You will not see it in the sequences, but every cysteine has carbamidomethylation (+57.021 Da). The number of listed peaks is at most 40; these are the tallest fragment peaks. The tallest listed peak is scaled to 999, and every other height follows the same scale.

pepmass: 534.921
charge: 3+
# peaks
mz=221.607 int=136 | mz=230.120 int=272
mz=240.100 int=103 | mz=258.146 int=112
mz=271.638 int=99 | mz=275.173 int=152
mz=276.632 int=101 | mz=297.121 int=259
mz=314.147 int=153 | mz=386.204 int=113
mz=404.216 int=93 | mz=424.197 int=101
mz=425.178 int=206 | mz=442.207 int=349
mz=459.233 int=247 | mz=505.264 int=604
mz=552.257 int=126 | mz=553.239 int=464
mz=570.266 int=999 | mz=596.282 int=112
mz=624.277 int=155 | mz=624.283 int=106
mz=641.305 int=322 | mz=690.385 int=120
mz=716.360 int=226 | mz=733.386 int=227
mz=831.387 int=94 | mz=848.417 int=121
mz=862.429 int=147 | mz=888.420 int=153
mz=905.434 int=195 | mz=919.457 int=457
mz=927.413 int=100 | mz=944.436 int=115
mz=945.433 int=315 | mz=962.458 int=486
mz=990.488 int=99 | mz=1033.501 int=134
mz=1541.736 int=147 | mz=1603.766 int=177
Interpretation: QGQQQAGGDGK[Carbamyl]TEQK [90%]
Elemental formula: C62H103N23O27
Calculated monoisotopic mass: 1601.7394 Da
Share of listed intensity explained: 69%
Protein: Isoform 2 of Heterogeneous nuclear ribonucleoprotein U (HNRNPU, Q00839-2)
Position in protein: 205-219
Measured neutral mass: 1601.741 Da
What each peak is: 275.17 is y2, 404.22 is y3, 505.26 is y4, 733.39 is y6, 848.42 is y7, 905.43 is y8, 962.46 is y9, 1033.50 is y10, 314.15 is b3, 442.21 is b4, 570.27 is b5, 641.31 is b6, 258.15 is y2-NH3, 386.20 is y3-H2O, 716.36 is y6-NH3, 831.39 is y7-NH3, 945.43 is y9-NH3, 297.12 is b3-NH3, 424.20 is b4-H2O, 425.18 is b4-NH3, 552.26 is b5-H2O, 553.24 is b5-NH3, 624.28 is b6-NH3

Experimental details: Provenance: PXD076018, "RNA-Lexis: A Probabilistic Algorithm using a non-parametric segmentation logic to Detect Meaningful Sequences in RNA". Biological source: Homo sapiens. Protein cleavage by trypsin. Data acquired on Orbitrap Exploris 480. The peak lists were processed by MaxQuant, which moves fragments of known charge to their 1+ m/z.